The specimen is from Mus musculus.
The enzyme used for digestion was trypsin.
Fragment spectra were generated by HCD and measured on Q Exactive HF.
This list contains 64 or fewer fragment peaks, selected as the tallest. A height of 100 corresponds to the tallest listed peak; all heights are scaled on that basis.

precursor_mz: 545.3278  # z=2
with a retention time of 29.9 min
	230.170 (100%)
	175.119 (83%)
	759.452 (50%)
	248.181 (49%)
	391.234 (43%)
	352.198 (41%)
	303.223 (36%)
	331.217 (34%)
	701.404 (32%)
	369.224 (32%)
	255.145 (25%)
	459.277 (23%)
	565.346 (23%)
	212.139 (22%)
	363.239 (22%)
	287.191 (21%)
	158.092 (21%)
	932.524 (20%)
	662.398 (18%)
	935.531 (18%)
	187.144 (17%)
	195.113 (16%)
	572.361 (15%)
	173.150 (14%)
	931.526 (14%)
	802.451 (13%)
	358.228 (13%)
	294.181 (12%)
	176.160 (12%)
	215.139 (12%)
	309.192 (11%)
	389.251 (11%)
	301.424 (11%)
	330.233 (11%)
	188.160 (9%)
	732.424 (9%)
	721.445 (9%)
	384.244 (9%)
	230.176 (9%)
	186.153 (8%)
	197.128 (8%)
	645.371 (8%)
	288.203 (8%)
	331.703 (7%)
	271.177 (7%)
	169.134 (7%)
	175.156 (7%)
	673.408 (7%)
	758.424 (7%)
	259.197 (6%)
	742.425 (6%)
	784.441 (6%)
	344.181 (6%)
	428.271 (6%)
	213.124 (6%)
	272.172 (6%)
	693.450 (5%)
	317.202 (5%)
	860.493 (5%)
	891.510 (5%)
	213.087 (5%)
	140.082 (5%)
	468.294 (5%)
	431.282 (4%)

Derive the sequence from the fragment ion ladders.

Taking the precursor at m/z 545.3278 with its charge of 2+, we get a neutral mass of 1088.641 Da.

y series | from C-terminus | start H2O + H+ (19.018):
y1 175.119: +156.101 = R
y2 288.203: +113.084 = L/I
y3 389.251: +101.048 = T
y ion 732.424: +343.173 = an unresolved gap
Whole peptide (MH+) minus the last y ion: 357.22 = Q with the terminal +229.16

b ladder from the N-terminus, baseline proton = 1.007:
b1 358.228: +357.221 = Q with the terminal +229.16
b2 459.277: +101.049 = T
b3 572.361: +113.084 = L/I
b4 701.404: +129.043 = E
b5 802.451: +101.047 = T
The gap from the last b ion to the whole peptide (MH+, less water) is 269.19, which corresponds to a gap, perhaps L/I + R

Spectrum assigned to [TMT6plex]-QTLETIR (calc. 1088.639 Da). Note that the steps do not separate L from I.

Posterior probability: 99%
Peaks accounted for: 175.12 y1; 288.20 y2; 389.25 y3; 732.42 y6; 358.23 b1; 459.28 b2; 572.36 b3; 701.40 b4; 802.45 b5; 158.09 y1-NH3; 271.18 y2-NH3; 784.44 b5-H2O; 330.23 a1; 431.28 a2; 673.41 a4; 344.18 TLE internal; 230.17 intact tag
Probably co-isolated: [TMT6plex]-TPPPVPPR (2+), giving 272.17 y2; 369.22 y3; 428.27 b2; 468.29 y4; 565.35 y5; 662.40 y6; 721.45 b5; 759.45 y7